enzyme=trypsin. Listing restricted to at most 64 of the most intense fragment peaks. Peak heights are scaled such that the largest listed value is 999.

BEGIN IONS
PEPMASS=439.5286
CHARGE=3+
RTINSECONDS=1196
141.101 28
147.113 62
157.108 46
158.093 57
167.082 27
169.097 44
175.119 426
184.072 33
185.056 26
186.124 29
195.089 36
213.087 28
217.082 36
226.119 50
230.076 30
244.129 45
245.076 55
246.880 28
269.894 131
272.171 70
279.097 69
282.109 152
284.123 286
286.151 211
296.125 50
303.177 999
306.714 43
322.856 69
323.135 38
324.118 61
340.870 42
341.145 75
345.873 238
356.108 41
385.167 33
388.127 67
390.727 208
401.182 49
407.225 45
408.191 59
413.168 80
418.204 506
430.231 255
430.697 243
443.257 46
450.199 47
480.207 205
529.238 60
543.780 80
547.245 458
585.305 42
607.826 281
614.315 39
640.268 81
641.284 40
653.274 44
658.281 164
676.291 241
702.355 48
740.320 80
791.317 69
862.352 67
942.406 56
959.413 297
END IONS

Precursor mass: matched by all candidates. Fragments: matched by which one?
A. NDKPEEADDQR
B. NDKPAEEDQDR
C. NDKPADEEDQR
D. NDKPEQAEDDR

C fits best.

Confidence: almost certain, 99%
Peak identities: 141.101 -> int PA-CO, 157.108 -> y1-H2O, 158.093 -> y1-NH3, 169.097 -> int PA, 175.119 -> y1, 217.082 -> int DE-CO, 230.076 -> b2, 244.129 -> int DK, 245.076 -> int DE, 284.123 -> int PAD, 286.151 -> y2-NH3, 303.177 -> y2, 341.145 -> b3-NH3, 401.182 -> y3-NH3, 413.168 -> int PADE, 418.204 -> y3, 480.207 -> y8(2+), 529.238 -> y4-H2O, 547.245 -> y4, 641.284 -> b6, 658.281 -> y5-H2O, 676.291 -> y5, 791.317 -> y6, 862.352 -> y7, 959.413 -> y8